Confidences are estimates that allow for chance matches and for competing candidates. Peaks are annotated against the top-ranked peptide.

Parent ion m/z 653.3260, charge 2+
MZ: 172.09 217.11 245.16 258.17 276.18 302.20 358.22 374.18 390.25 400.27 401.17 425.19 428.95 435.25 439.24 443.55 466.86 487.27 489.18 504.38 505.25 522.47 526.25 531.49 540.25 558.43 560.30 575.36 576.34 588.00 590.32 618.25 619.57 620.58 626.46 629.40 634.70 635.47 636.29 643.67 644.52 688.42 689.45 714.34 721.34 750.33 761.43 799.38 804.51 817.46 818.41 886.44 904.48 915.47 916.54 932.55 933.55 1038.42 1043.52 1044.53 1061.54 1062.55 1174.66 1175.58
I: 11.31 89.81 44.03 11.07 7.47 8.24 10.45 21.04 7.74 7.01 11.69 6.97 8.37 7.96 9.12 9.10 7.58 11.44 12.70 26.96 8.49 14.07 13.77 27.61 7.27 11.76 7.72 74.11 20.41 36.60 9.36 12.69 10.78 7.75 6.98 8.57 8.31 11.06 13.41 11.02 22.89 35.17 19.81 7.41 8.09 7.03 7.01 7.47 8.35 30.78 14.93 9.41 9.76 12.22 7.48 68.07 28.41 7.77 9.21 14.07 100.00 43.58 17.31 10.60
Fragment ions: 217.11 a2; 245.16 b2; 374.18 b3; 390.25 y3; 400.27 y7-H2O++; 466.86 y8++; 487.27 y4-NH3; 489.18 b4; 504.38 y4; 505.25 y4 isotope; 531.49 y9++; 575.36 y5; 576.34 y5 isotope; 588.00 y10++; 618.25 b5; 644.52 parent-H2O++; 688.42 y6; 689.45 y6 isotope; 714.34 b6-NH3; 799.38 y7-H2O; 817.46 y7; 818.41 y7 isotope; 915.47 y8-NH3; 932.55 y8; 933.55 y8 isotope; 1043.52 y9-H2O; 1044.53 y9-NH3; 1061.54 y9; 1062.55 y9 isotope; 1174.66 y10; 1175.58 y10 isotope
Proposed peptides:
* MLEDEIANSRK: 99%
Mass error: -1.5 ppm
Bond coverage: 8 of 10
Precursor neutral mass: 1304.637 Da
Order taken from the database: S9-K11

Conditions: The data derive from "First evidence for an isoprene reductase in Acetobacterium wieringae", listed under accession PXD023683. Experimental condition: organism: enrichment culture (Acetobacterium wieringae and Comamonas sp.); material: cells; medium: H2/bicarbonate minimal medium; treatment: no isoprene; time: 10 days. The proteins had been digested by trypsin. Note that the data were acquired on Orbitrap Fusion Lumos with HCD fragmentation. MS2 resolution: low (0.5 m/z tolerance).